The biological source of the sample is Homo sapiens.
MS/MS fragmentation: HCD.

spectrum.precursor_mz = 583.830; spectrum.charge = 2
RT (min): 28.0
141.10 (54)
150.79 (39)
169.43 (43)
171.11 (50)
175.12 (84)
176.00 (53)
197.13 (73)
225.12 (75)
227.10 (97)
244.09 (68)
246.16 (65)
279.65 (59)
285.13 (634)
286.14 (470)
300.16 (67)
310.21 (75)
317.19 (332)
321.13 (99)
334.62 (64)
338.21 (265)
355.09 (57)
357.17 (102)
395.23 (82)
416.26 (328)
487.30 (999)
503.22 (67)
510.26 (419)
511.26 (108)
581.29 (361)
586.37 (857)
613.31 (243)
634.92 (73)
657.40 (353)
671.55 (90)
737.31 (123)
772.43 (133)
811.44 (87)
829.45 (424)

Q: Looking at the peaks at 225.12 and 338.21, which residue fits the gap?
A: The gap amounts to 113.09; the matching residue is leucine or isoleucine (L/I) at residue mass 113.08.

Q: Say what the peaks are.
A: 171.11 int(LG); 175.12 y1; 197.13 a2; 225.12 b2; 244.09 int(GDA); 246.16 y2; 286.14 int(LGD); 300.16 y3-NH3; 310.21 a3; 317.19 y3; 338.21 b3; 357.17 int(LGDA); 395.23 b4; 416.26 y4; 487.30 y5; 510.26 b5; 581.29 b6; 586.37 y6; 657.40 y7; 772.43 y8; 811.44 y9-H2O; 829.45 y9

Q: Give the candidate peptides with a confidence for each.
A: [Gln->pyro-Glu]-QLLGDAVAVAAR
Chance of being right: 99%

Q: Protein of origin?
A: 2-(3-amino-3-carboxypropyl)histidine synthase subunit 2 (DPH2, Q9BQC3), residues 57 to 68.

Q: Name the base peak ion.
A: The peak at m/z 487.30 is y5: the last 5 residues (AVAAR), charge 1+.

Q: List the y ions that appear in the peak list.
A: y1, y2, y3, y4, y5, y6, y7, y8 and y9.